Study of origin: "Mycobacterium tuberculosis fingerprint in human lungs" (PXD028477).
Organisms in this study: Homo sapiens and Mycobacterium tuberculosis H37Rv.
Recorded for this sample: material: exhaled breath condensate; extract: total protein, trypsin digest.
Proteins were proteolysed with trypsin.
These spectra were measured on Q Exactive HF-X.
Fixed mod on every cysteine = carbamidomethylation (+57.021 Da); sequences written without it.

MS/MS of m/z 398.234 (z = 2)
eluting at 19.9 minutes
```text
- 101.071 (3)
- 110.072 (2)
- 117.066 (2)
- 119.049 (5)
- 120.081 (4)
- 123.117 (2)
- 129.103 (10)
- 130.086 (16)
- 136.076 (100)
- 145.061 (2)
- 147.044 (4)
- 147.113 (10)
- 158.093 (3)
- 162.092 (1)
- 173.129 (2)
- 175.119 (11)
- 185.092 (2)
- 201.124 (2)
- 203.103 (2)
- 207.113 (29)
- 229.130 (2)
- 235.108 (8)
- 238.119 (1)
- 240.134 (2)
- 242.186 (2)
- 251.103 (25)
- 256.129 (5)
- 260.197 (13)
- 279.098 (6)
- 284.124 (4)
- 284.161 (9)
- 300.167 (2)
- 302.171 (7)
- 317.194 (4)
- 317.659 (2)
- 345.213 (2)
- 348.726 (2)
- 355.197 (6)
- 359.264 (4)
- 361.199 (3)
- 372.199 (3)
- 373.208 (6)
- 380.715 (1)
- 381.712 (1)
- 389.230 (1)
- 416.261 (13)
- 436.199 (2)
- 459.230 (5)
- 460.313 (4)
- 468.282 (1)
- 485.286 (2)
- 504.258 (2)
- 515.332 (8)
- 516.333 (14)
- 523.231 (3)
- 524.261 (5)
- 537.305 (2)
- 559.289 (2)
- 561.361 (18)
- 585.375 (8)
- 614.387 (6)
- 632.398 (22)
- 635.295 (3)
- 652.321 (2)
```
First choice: YATTVIK
Assignment confidence: 99%
Calculated monoisotopic mass: 794.4538 Da; Explained intensity: 60%; Protein: Type II NADH:quinone oxidoreductase NdhA (ndhA, P95200); Location: 343-349; Taxon: Mycobacterium tuberculosis; Precursor neutral mass: 794.453 Da; Order not shown by the fragments: none
Peak annotations:
y1-H2O 129.103
y1-NH3 130.086
Imm-Y 136.076
y1 147.113
int. TV-CO 173.129
int. TT-H2O 185.092
int. TV 201.124
int. TT 203.103
a2 207.113
b2 235.108
y2-H2O 242.186
y2 260.197
int. TTV-H2O 284.161
int. TTV 302.171
y3 359.264
int. ATTV 373.208
p-H2O++ 389.230
y4 460.313
y5 561.361
y6-H2O 614.387
y6 632.398